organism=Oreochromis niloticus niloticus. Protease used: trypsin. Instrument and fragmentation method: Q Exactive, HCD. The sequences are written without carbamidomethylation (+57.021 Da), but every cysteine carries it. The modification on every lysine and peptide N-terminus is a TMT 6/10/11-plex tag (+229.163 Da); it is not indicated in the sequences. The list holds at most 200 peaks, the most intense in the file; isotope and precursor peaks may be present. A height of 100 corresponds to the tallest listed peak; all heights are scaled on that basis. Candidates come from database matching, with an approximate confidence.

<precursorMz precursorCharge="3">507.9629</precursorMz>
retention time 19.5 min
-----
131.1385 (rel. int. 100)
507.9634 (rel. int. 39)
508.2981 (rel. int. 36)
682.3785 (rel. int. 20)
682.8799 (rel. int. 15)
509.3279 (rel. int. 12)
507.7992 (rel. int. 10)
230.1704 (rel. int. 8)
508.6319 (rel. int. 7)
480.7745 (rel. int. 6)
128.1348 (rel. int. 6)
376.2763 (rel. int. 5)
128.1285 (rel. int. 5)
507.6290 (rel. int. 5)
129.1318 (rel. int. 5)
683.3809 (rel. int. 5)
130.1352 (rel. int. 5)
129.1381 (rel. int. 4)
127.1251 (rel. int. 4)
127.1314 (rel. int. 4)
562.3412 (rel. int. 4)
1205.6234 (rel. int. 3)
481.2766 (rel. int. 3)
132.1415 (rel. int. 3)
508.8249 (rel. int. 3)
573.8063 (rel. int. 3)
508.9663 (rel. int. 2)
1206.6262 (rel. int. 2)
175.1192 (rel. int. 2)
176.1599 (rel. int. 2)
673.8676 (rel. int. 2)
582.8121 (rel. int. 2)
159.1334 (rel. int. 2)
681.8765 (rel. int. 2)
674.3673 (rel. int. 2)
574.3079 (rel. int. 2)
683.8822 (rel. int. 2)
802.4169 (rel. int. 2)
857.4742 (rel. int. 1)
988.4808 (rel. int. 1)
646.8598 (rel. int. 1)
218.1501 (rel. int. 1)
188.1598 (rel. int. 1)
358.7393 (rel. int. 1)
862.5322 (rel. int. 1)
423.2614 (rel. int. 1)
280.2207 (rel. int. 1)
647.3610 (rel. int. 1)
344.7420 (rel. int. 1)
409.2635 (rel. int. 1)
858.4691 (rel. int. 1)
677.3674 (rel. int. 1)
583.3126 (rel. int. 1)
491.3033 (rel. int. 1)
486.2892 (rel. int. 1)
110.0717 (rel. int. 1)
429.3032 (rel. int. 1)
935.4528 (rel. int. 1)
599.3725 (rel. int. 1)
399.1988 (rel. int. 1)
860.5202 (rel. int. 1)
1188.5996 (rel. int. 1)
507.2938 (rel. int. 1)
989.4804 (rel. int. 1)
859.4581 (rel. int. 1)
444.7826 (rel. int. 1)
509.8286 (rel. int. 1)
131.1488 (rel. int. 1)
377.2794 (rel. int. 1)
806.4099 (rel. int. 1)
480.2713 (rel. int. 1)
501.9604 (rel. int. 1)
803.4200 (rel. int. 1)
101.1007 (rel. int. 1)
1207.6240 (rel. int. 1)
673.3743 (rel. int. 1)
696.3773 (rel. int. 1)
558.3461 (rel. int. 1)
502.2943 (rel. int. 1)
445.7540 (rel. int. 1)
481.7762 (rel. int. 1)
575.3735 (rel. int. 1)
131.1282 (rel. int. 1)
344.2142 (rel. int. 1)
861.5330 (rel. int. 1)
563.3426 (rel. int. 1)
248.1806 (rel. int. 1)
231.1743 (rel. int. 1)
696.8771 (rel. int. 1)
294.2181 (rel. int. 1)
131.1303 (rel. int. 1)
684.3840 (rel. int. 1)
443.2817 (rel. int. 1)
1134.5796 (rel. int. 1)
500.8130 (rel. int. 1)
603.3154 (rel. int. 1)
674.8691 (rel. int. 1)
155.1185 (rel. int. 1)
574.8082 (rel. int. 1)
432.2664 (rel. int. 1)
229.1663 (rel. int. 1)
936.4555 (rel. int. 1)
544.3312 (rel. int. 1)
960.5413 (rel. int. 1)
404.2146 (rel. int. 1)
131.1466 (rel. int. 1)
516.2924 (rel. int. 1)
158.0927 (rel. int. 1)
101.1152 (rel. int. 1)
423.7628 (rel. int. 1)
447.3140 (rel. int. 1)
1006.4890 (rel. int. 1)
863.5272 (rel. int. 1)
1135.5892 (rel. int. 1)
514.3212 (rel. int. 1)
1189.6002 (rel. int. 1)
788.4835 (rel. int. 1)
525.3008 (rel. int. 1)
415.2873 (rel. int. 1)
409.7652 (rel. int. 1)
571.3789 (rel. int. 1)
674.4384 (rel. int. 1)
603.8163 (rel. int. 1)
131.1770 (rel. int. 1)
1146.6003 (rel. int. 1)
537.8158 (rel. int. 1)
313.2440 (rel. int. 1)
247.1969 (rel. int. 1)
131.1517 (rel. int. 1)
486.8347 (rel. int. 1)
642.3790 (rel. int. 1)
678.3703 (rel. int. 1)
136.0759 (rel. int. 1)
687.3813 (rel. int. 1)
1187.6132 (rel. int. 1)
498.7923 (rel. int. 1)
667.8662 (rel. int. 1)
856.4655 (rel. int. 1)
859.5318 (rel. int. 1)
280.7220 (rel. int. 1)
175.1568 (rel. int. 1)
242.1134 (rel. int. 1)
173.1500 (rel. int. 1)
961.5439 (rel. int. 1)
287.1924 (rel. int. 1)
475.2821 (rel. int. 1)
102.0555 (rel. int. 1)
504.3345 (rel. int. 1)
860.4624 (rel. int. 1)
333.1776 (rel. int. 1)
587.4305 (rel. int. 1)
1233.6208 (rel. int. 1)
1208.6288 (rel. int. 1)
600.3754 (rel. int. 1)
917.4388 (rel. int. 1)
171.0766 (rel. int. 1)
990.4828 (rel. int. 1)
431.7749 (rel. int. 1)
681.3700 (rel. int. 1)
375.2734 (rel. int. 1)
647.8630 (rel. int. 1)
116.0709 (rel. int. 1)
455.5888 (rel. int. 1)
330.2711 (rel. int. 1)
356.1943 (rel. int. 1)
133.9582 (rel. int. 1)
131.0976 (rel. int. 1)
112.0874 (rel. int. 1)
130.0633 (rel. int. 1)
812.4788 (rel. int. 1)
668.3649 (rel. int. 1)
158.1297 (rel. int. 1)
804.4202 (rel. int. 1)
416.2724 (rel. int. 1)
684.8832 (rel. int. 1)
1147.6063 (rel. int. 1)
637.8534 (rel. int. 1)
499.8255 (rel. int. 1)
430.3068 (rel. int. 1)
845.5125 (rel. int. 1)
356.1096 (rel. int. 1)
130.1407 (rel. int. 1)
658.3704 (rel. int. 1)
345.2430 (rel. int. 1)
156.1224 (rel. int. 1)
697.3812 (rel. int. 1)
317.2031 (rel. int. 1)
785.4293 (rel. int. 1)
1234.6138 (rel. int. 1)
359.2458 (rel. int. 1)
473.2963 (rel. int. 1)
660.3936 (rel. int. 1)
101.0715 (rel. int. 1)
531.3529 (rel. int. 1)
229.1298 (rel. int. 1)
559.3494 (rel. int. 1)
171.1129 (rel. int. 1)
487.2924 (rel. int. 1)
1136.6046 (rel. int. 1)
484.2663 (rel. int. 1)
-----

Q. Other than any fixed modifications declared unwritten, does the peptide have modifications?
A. No modification to report.

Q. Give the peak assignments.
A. 376.2763 -> y_1; 491.3033 -> y_2; 562.3412 -> y_3; 677.3674 -> y_4; 806.4099 -> y_5; 935.4528 -> y_6; 587.4305 -> b_1; 294.2181 -> b_1++; 358.7393 -> b_2++; 845.5125 -> b_3; 423.2614 -> b_3++; 960.5413 -> b_4; 480.7745 -> b_4++; 516.2924 -> b_5++; 1146.6003 -> b_6; 573.8063 -> b_6++; 359.2458 -> y_1-NH3; 473.2963 -> y_2-H2O; 544.3312 -> y_3-H2O; 917.4388 -> y_6-H2O; 501.9604 -> p-H2O+++; 507.9634 -> p+++; 102.0555 -> imm(E); 230.1704 -> intact tag; 127.1251 -> reporter; 127.1314 -> reporter; 128.1285 -> reporter; 128.1348 -> reporter; 129.1318 -> reporter; 129.1381 -> reporter; 130.1352 -> reporter; 130.1407 -> reporter; 131.1303 -> reporter; 131.1385 -> reporter; 131.1466 -> reporter; 131.1488 -> reporter; 131.1517 -> reporter; 231.1743 -> intact tag iso1; 377.2794 -> y_1 iso1; 423.7628 -> b_3++ iso1; 481.2766 -> b_4++ iso1; 481.7762 -> b_4++ iso2; 502.2943 -> p-H2O+++ iso1; 508.2981 -> p+++ iso1; 508.6319 -> p+++ iso2; 508.9663 -> p+++ iso3; 563.3426 -> y_3 iso1; 574.3079 -> b_6++ iso1; 574.8082 -> b_6++ iso2; 678.3703 -> y_4 iso1; 936.4555 -> y_6 iso1; 961.5439 -> b_4 iso1; 1147.6063 -> b_6 iso1

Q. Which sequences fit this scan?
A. KEEDADK
Confidence: 0.99